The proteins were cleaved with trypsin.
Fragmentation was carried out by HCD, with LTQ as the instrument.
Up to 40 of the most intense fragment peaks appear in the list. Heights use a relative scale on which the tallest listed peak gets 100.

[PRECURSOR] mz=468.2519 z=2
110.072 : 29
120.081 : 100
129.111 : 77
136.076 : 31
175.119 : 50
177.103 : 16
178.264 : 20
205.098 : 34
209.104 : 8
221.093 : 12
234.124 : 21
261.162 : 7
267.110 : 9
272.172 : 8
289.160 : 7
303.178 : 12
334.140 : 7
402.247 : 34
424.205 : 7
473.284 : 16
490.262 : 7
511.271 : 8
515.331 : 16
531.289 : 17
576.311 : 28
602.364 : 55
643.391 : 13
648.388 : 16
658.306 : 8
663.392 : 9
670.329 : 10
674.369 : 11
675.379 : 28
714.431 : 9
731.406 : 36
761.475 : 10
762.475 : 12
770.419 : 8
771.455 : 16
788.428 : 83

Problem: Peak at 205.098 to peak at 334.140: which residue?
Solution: Taking the difference yields 129.042, in agreement with glutamate (E), residue mass 129.043.

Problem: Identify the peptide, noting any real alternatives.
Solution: FGESIVQR
Reliability: 0.99
Alternative assignments: none

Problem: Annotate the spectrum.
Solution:
imm. F 120.081
y7 788.428
y5 602.364
y1 175.119
y6 731.406
b2 205.098
y3 402.247
a2 177.103
y4 515.331
y2 303.178
y7-H2O 770.419
b3 334.140

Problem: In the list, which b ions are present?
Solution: b2 and b3.